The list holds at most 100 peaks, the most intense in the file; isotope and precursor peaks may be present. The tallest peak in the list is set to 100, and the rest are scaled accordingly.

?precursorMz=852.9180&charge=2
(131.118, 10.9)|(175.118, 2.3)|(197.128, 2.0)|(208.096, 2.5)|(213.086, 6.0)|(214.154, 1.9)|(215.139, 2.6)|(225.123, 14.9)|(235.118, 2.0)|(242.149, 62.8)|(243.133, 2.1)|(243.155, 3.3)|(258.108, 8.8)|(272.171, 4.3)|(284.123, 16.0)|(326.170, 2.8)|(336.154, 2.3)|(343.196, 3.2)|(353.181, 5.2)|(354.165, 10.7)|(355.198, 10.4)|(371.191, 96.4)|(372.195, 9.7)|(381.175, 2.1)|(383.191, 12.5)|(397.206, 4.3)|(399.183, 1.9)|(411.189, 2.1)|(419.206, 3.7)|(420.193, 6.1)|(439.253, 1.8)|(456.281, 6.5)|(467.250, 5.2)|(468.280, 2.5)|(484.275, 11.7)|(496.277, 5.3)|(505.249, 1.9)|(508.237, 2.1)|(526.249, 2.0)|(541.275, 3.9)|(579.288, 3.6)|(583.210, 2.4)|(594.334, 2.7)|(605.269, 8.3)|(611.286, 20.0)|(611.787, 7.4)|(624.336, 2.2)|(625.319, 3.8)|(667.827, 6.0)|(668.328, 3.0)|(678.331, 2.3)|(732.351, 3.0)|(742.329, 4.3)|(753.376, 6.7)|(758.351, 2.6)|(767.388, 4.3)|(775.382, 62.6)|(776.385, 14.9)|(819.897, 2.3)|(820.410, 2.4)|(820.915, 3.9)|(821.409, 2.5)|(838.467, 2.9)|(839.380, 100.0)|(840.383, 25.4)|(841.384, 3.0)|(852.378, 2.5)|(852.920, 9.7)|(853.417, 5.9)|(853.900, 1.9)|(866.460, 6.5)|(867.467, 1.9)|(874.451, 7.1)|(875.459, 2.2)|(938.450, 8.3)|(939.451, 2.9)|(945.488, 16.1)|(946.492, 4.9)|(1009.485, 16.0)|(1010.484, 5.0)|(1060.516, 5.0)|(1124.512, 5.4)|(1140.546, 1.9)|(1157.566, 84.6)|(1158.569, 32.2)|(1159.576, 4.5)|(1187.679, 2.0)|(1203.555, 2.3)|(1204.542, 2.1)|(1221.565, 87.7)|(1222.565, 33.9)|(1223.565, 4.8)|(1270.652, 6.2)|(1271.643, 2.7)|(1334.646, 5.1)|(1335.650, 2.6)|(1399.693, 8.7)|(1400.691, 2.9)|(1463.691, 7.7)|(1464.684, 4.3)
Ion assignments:
175.118  y1
272.171  y2
419.206  y3
605.269  y5
742.329  y6
839.380  y7
420.193  y7++
938.450  y8
1009.485  y9
505.249  y9++
1124.512  y10
1221.565  y11
611.286  y11++
1334.646  y12
667.827  y12++
1463.691  y13
732.351  y13++
242.149  b2
371.191  b3
484.275  b4
767.388  b7
866.460  b8
541.275  y5-CH4SO
678.331  y6-CH4SO
775.382  y7-CH4SO
411.189  y7-H2O++
874.451  y8-CH4SO
945.488  y9-CH4SO
1060.516  y10-CH4SO
1157.566  y11-CH4SO
1203.555  y11-H2O
1204.542  y11-NH3
579.288  y11-CH4SO++
1270.652  y12-CH4SO
1399.693  y13-CH4SO
225.123  b2-NH3
353.181  b3-H2O
354.165  b3-NH3
467.250  b4-NH3
214.154  a2
343.196  a3
456.281  a4
838.467  a8
852.920  p++
197.128  int VP
213.086  int PD
215.139  int EL-CO
235.118  int PH
243.133  int EL
258.108  int QE
284.123  int PDA
326.170  int LPD
383.191  int PDAV
397.206  int LPDA
243.155  b2 13C
372.195  b3 13C
611.787  y11++ 13C
668.328  y12++ 13C
776.385  y7-CH4SO 13C
840.383  y7 13C
841.384  y7 13C2
853.417  p++ 13C
867.467  b8 13C
875.459  y8-CH4SO 13C
939.451  y8 13C
946.492  y9-CH4SO 13C
1010.484  y9 13C
1158.569  y11-CH4SO 13C
1159.576  y11-CH4SO 13C2
1222.565  y11 13C
1223.565  y11 13C2
1335.650  y12 13C
1400.691  y13-CH4SO 13C
1464.684  y13 13C
Rank 1: LQELPDAVPHGEM[Oxidation]PR
Conf.: 99%
Mods: oxidation on M13 | Chemical formula: C73H117N21O24S | Monoisotopic mass: 1703.8301 Da | Mass error: -5.1 ppm | Share of listed intensity explained: 92% | Protein: DNA replication licensing factor MCM5 (MCM5, P33992) | Organism: Homo sapiens | Precursor neutral mass: 1703.821 Da | Stretches of unproven order: L1-Q2, G11-E12

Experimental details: Taxon: Homo sapiens. Experimental condition: run type: fraction series; strain: HEK293; material: cells; dose: 250 µg peptide; fraction: 03. The digesting enzyme was trypsin. MS2 fragmentation method: HCD.